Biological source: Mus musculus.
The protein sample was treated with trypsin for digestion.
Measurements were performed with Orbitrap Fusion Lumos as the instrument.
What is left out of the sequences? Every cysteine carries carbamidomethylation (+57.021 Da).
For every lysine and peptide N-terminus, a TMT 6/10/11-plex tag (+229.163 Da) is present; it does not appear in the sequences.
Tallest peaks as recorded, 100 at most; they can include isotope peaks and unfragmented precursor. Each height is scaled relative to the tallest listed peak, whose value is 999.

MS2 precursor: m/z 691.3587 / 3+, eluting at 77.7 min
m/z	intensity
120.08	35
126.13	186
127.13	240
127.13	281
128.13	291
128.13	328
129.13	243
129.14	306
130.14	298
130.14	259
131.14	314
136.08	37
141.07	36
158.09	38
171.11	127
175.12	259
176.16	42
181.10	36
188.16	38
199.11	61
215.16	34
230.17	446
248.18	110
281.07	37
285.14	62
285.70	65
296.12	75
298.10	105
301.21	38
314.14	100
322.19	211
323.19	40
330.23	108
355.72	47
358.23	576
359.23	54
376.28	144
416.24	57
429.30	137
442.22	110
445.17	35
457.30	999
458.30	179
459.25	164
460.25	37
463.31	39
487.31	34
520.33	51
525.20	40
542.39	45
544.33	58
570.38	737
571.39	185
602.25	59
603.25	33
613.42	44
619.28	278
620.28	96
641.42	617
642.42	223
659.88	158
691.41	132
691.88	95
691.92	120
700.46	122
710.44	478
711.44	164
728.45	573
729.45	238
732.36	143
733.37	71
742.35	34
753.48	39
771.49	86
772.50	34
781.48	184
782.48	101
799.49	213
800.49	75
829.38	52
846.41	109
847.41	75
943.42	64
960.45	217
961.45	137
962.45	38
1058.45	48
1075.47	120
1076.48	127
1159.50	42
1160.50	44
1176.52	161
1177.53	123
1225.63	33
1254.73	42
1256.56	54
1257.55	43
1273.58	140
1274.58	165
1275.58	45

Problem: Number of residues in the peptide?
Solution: It contains 16 residues.

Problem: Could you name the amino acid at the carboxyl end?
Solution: R (arginine).

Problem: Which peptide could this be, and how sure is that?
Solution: QVLASAPTDNNLCHFR
How sure: 0.99

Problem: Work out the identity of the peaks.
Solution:
mz,ion
175.12,y1 +R
322.19,y2 +F
459.25,y3 +H
619.28,y4 +C
732.36,y5 +L
846.41,y6 +N
960.45,y7 +N
1075.47,y8 +D
1176.52,y9 +T
1273.58,y10 +P
358.23,b1 +Q
457.30,b2 +V
570.38,b3 +L
641.42,b4 +A
728.45,b5 +S
799.49,b6 +A
158.09,y1-NH3
442.22,y3-NH3
602.25,y4-NH3
829.38,y6-NH3
943.42,y7-NH3
1058.45,y8-NH3
1159.50,y9-NH3
1256.56,y10-NH3
710.44,b5-H2O
781.48,b6-H2O
330.23,a1
429.30,a2
542.39,a3
613.42,a4
700.46,a5
771.49,a6
171.11,int PT-CO
181.10,int PT-H2O
199.11,int PT
285.14,int HF
296.12,int PTD-H2O
298.10,int CH
314.14,int PTD
445.17,int CHF
120.08,F immonium
230.17,tag ion
126.13,reporter ion
127.13,reporter ion
127.13,reporter ion
128.13,reporter ion
128.13,reporter ion
129.13,reporter ion
129.14,reporter ion
130.14,reporter ion
130.14,reporter ion
131.14,reporter ion
323.19,y2 M+1
359.23,b1 M+1
458.30,b2 M+1
460.25,y3 M+1
571.39,b3 M+1
603.25,y4-NH3 M+1
620.28,y4 M+1
642.42,b4 M+1
711.44,b5-H2O M+1
729.45,b5 M+1
733.37,y5 M+1
772.50,a6 M+1
782.48,b6-H2O M+1
800.49,b6 M+1
847.41,y6 M+1
961.45,y7 M+1
962.45,y7 M+2
1076.48,y8 M+1
1160.50,y9-NH3 M+1
1177.53,y9 M+1
1257.55,y10-NH3 M+1
1274.58,y10 M+1
1275.58,y10 M+2

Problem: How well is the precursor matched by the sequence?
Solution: The m/z should be 691.3563 in theory, so the error is +3.4 ppm.